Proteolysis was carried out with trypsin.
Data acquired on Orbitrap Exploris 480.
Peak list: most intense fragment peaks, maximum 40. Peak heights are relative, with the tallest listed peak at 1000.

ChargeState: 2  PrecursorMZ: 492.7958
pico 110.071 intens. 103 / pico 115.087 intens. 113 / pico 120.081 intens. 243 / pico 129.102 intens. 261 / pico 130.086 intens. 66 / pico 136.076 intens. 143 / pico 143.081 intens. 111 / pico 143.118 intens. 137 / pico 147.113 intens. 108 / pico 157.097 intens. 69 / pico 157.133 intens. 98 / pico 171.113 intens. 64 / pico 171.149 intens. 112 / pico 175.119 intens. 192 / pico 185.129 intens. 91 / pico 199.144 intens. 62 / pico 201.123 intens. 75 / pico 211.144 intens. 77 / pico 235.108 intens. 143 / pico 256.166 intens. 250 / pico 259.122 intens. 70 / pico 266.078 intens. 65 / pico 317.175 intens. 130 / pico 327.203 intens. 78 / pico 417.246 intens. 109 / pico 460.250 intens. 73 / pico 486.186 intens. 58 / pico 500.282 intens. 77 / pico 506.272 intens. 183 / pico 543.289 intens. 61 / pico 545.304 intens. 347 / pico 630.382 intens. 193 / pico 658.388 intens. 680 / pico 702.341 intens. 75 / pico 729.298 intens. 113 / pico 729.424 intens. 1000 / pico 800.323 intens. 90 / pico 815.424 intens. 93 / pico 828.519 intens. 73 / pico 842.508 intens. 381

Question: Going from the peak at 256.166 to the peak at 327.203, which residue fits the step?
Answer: They sit 71.037 apart, and that matches alanine (A) (residue mass 71.037).

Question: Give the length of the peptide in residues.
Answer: It has 9 residues.

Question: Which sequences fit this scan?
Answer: AALAIQLER
How sure: 99%

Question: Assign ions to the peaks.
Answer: y6 at 729.424; y5 at 658.388; y7 at 842.508; y4 at 545.304; b3 at 256.166; y1 at 175.119; a2 at 115.087; b2 at 143.081; y3 at 417.246; int(AL-CO) at 157.133; int(AL) at 185.129; b4 at 327.203

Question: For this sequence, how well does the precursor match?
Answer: The error is +0.7 ppm relative to the theoretical m/z of 492.7955.

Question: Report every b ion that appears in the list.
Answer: b2, b3 and b4.

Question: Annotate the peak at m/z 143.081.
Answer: The signal at m/z 143.081 is annotated b2: the first 2 residues (AA), charge 1+.